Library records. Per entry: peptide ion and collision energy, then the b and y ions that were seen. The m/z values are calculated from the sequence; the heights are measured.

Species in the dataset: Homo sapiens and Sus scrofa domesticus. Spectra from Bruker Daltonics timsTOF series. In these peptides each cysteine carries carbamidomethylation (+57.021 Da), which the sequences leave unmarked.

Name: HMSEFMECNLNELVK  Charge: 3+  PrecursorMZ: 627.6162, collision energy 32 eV
[1118.5510,64] [y9] | [989.5084,350] [y8]
[892.3328,465] [b7] | [829.4778,452] [y7]
[763.2902,369] [b6] | [715.4349,401] [y6]
[632.2497,356] [b5] | [602.3508,999] [y5]
[495.2579,554] [y8²⁺] | [488.3079,484] [y4]
[485.1813,286] [b4] | [269.1067,414] [b2]

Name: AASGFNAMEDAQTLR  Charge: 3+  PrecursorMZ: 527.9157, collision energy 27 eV
[1034.4935,120] [y9] | [994.3935,145] [b10]
[963.4564,160] [y8] | [832.4159,410] [y7]
[720.3328,338] [y13²⁺] | [703.3734,999] [y6]
[648.3061,367] [y11²⁺] | [619.2834,247] [b7]
[588.3464,385] [y5] | [548.2463,338] [b6]
[517.3093,512] [y4] | [434.2034,298] [b5]
[389.2507,233] [y3]

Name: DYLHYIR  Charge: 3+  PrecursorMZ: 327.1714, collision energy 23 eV
[701.4093,98] [y5] | [588.3253,313] [y4]
[451.2664,999] [y3] | [351.2083,371] [y5²⁺]
[294.6663,914] [y4²⁺] | [288.2030,302] [y2]

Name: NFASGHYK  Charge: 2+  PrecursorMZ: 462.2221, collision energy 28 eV
[809.3940,223] [y7] | [662.3256,999] [y6]
[591.2885,766] [y5] | [504.2565,640] [y4]
[447.2350,543] [y3] | [333.1557,960] [b3]
[310.1761,650] [y2]

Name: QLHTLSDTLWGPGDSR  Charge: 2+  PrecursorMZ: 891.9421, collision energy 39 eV
[1303.6277,244] [y12] | [1252.6321,422] [b11]
[1195.6106,341] [b10] | [1190.5437,755] [y11]
[988.4847,73] [y9] | [887.4370,414] [y8]
[774.3529,577] [y7] | [680.3726,625] [b6]
[593.3406,414] [b5] | [588.2736,390] [y6]
[480.2565,341] [b4] | [379.2088,999] [b3]

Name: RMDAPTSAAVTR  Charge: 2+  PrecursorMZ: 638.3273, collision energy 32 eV
[1119.5463,342] [y11] | [988.5058,471] [y10]
[901.4196,414] [b9] | [873.4789,685] [y9]
[802.4418,728] [y8] | [474.2129,999] [b4]
[403.1758,999] [b3]

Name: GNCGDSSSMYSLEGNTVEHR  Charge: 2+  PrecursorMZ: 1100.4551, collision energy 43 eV
[1304.6229,250] [y11] | [1141.5596,999] [y10]
[812.4009,488] [y7] | [678.2148,345] [b7]
[441.2205,274] [y3] | [312.1779,654] [y2]

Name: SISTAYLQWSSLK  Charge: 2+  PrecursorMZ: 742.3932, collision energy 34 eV
[1283.6631,515] [y11] | [1137.5575,379] [b10]
[1095.5834,789] [y9] | [1024.5463,579] [y8]
[864.4462,189] [b8] | [861.4828,599] [y7]
[748.3988,789] [y6] | [736.3876,284] [b7]
[623.3035,421] [b6] | [620.3402,400] [y5]
[460.2402,389] [b5] | [434.2609,967] [y4]
[389.2031,599] [b4] | [347.2289,526] [y3]
[288.1554,641] [b3] | [201.1234,999] [b2]

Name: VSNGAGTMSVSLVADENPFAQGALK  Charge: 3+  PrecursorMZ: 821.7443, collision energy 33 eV
[1260.6219,246] [y12] | [1203.6038,90] [b13]
[1104.5354,180] [b12] | [1082.0411,573] [y22²⁺]
[1074.5579,360] [y10] | [991.4513,557] [b11]
[945.5153,221] [y9] | [904.4193,524] [b10]
[831.4723,753] [y8] | [780.4069,475] [y15²⁺]
[718.3188,720] [b8] | [630.8146,696] [y12²⁺]
[587.3511,999] [y6] | [587.2784,557] [b7]
[516.3140,745] [y5] | [486.2307,287] [b6]
[416.2398,475] [y8²⁺] | [358.1721,540] [b4]

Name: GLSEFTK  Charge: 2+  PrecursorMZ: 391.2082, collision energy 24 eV
[611.3035,999] [y5] | [524.2715,173] [y4]
[395.2289,372] [y3] | [258.1448,199] [b3]
[248.1605,444] [y2]

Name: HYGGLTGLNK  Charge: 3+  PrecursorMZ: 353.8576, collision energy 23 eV
[645.3930,379] [y6] | [532.3090,653] [y5]
[528.2565,565] [b5] | [431.2613,999] [y4]
[415.1725,565] [b4] | [374.2398,489] [y3]
[358.1510,269] [b3] | [301.1295,511] [b2]
[261.1557,384] [y2]

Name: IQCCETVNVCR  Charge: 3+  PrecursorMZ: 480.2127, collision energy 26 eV
[877.4196,148] [y7] | [792.3015,109] [b6]
[748.3770,24] [y6] | [691.2538,92] [b5]
[663.2734,80] [y10²⁺] | [647.3293,146] [y5]
[562.2112,277] [b4] | [548.2609,999] [y4]
[434.2180,319] [y3] | [402.1806,156] [b3]
[335.1496,165] [y2]

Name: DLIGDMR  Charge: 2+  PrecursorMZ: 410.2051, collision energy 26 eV
[704.3760,56] [y6] | [591.2919,302] [y5]
[478.2079,999] [y4] | [421.1864,110] [y3]
[306.1594,296] [y2] | [229.1183,134] [b2]

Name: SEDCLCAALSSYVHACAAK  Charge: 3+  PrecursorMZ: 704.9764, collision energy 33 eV
[1206.5936,102] [y11] | [1093.5095,363] [y10]
[1006.4775,369] [y9] | [948.9237,392] [y17²⁺]
[948.3897,295] [b17²⁺] | [919.4454,397] [y8]
[907.3284,329] [b8] | [891.4102,449] [y16²⁺]
[811.3949,261] [y15²⁺] | [756.3821,114] [y7]
[754.8528,528] [y14²⁺] | [674.8375,290] [y13²⁺]
[657.3137,999] [y6] | [639.3190,704] [y12²⁺]
[605.2236,687] [b5] | [603.8004,250] [y11²⁺]
[547.2584,392] [y10²⁺] | [520.2548,363] [y5]
[503.7424,590] [y9²⁺] | [492.1395,261] [b4]
[460.2263,653] [y8²⁺] | [449.2177,295] [y4]
[332.1088,477] [b3] | [217.0819,307] [b2]